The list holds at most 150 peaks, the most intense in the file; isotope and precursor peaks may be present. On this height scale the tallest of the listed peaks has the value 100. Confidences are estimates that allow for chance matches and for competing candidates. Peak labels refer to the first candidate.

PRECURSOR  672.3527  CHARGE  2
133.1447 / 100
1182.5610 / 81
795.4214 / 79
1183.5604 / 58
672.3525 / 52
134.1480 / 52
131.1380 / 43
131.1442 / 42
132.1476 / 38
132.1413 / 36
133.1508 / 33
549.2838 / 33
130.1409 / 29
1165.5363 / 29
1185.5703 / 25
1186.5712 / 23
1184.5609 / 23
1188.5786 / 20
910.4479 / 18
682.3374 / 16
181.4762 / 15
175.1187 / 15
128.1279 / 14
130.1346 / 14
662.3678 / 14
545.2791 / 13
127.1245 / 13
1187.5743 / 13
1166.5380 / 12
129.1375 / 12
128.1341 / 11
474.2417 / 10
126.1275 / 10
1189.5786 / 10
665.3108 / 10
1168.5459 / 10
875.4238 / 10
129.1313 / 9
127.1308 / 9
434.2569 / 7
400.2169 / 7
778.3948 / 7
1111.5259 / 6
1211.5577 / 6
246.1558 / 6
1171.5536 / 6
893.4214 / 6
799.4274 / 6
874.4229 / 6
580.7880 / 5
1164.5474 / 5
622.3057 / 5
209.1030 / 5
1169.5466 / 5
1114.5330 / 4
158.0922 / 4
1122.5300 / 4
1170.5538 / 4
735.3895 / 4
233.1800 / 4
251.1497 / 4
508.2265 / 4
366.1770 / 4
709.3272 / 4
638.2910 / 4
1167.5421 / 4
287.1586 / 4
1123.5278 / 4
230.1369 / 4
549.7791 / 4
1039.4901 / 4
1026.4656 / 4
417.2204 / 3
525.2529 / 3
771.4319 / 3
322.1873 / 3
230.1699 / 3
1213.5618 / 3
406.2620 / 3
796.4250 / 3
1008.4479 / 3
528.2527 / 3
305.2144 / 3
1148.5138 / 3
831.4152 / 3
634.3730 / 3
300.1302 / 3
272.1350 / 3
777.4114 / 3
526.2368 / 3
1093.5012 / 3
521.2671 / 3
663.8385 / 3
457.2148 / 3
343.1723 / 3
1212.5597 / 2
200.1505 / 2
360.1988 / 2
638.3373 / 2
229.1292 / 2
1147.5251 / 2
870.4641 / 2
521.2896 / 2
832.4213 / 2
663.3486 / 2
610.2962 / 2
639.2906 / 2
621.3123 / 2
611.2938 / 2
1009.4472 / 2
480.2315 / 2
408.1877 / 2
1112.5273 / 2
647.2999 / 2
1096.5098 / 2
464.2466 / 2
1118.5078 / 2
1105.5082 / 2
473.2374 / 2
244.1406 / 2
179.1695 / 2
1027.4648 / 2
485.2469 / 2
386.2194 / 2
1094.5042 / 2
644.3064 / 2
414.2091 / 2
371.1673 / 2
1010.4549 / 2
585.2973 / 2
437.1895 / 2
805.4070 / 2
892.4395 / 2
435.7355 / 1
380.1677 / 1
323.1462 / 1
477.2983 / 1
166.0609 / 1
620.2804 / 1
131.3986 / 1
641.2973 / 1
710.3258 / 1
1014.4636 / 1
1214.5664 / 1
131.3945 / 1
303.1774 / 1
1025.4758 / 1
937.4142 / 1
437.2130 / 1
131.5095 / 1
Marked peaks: 175.1187 is y1; 246.1558 is y2; 303.1774 is y3; 360.1988 is y4; 417.2204 is y5; 474.2417 is y6; 545.2791 is y7; 682.3374 is y8; 795.4214 is y9; 910.4479 is y10; 434.2569 is b1; 549.2838 is b2; 662.3678 is b3; 799.4274 is b4; 870.4641 is b5; 435.7355 is b5^2; 464.2466 is b6^2; 521.2671 is b8^2; 585.2973 is b10^2; 158.0922 is y1-17; 229.1292 is y2-17; 343.1723 is y4-17; 457.2148 is y6-17; 528.2527 is y7-17; 665.3108 is y8-17; 778.3948 is y9-17; 892.4395 is y10-18; 893.4214 is y10-17; 406.2620 is a1; 521.2896 is a2; 634.3730 is a3; 771.4319 is a4; 663.3486 is precursor-18^2; 663.8385 is precursor-17^2; 672.3525 is precursor^2; 209.1030 is int. HA; 251.1497 is int. IH; 322.1873 is int. IHA; 323.1462 is int. HAGG; 366.1770 is int. DIH; 437.2130 is int. DIHA; 305.2144 is tag ion; 126.1275 is reporter; 127.1245 is reporter; 127.1308 is reporter; 128.1279 is reporter; 128.1341 is reporter; 129.1313 is reporter; 129.1375 is reporter; 130.1346 is reporter; 130.1409 is reporter; 131.1380 is reporter; 131.1442 is reporter; 132.1413 is reporter; 132.1476 is reporter; 133.1447 is reporter; 133.1508 is reporter; 134.1480 is reporter; 796.4250 is y9 13C
Best match: [TMTpro]-EDIHAGGGGAR
Match confidence: firm
Lower-ranked matches: nothing close
PTMs: a TMTpro tag on the N-terminus
Elemental formula: C49[13C]7H91N17[15N]2O19
Calculated monoisotopic mass: 1342.6914 Da
Explained intensity: 60%
Bond coverage: 10 of 10
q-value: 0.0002
From protein: Heterogeneous nuclear ribonucleoprotein A0 (Hnrnpa0, Q9CX86)
Organism: Mus musculus
Observed mass: 1342.691 Da
Residues the ladder does not order: none

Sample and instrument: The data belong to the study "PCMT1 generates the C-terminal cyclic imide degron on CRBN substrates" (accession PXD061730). The study covers Homo sapiens and Mus musculus. Digestion protease: trypsin. The instrument in this experiment was Orbitrap Eclipse; ions were fragmented by HCD.